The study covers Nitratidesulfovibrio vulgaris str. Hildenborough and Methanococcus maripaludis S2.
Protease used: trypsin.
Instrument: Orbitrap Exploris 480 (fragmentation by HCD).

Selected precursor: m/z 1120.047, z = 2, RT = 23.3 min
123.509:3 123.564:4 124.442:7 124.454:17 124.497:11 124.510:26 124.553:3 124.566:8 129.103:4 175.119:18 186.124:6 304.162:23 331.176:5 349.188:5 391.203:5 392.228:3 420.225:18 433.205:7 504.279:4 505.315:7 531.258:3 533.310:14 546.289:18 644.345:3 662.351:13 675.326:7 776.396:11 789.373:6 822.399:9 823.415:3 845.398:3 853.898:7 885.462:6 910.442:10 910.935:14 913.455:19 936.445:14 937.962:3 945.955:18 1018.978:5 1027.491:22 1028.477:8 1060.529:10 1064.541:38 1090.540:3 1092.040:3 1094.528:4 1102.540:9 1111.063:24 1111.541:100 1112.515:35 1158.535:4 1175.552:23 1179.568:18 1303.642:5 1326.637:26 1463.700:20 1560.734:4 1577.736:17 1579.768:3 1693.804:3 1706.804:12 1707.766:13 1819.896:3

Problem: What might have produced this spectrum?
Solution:
1. GKYAIENHFDKNFELEER, probability 0.99

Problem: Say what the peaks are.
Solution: precursor-NH3++ (1111.54); y8 (1064.54); y10 (1326.64); y2 (304.16); b10 (1175.55); y16++ (1027.49); y11 (1463.70); b8 (913.46); y15++ (945.96); y1 (175.12); y9 (1179.57); y4 (546.29); b4 (420.23); y12 (1577.74); y7 (936.45); b5 (533.31); b6 (662.35); b7 (776.40); b9 (1060.53); y14++ (910.44); y6 (822.40); a5 (505.32); y3 (433.21); y13++ (853.90); a8 (885.46); b2 (186.12); y12++ (789.37); b11 (1303.64); y16-NH3++ (1018.98); b3 (349.19); b3-H2O (331.18); b10-NH3 (1158.54); b6-H2O (644.35); b14 (1693.80); a4 (392.23)

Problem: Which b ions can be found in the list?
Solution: b2, b3, b4, b5, b6, b7, b8, b9, b10, b11 and b14.

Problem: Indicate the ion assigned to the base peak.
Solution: What appears at m/z 1111.541 is precursor-NH3++, namely the whole peptide after loss of ammonia.